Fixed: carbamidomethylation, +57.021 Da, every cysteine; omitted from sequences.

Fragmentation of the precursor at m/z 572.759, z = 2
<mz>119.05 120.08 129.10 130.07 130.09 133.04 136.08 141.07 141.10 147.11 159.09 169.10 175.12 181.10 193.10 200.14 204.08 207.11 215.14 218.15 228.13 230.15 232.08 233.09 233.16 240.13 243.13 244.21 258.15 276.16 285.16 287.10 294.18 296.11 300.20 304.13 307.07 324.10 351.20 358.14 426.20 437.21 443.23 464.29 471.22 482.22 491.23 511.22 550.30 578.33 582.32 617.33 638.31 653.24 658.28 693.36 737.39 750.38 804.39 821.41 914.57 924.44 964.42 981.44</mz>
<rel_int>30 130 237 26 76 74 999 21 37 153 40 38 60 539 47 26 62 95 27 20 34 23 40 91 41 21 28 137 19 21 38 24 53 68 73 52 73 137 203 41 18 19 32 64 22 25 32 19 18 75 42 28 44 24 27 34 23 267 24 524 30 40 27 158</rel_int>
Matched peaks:
- 147.11: y1
- 294.18: y2
- 351.20: y3
- 464.29: y4
- 578.33: y5
- 693.36: y6
- 750.38: y7
- 821.41: y8
- 981.44: y9
- 491.23: y9 2+
- 324.10: b2
- 129.10: y1-H2O
- 130.09: y1-NH3
- 804.39: y8-NH3
- 964.42: y9-NH3
- 482.22: y9-H2O 2+
- 296.11: a2
- 200.14: int(NI-CO)
- 204.08: int(CA-CO)
- 228.13: int(NI)
- 232.08: int(CA)
- 285.16: int(NIG)
- 287.10: int(GDN)
- 358.14: int(AGDN)
- 120.08: immonium F
- 133.04: immonium C(cam)
- 136.08: immonium Y
Proposed sequence: YCAGDNIGFK, probability 99%
Elemental formula: C50H73N13O16S
Theoretical neutral mass: 1143.5019 Da
Matched intensity: 65%
Cleavages seen: 9 of 9
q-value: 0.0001
Precursor neutral mass: 1143.503 Da

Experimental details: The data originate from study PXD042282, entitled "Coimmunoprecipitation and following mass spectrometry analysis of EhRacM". The sample is from Entamoeba histolytica HM-1:IMSS. Experimental condition: strain: HM-1:IMSS; material: trophozoites; genotype: empty vector (pEhEx-HA mock); treatment: DSP crosslinking; medium: BIS medium; extract: anti-HA co-immunoprecipitation eluate. Proteins were digested with trypsin. Acquired on Orbitrap Fusion Lumos.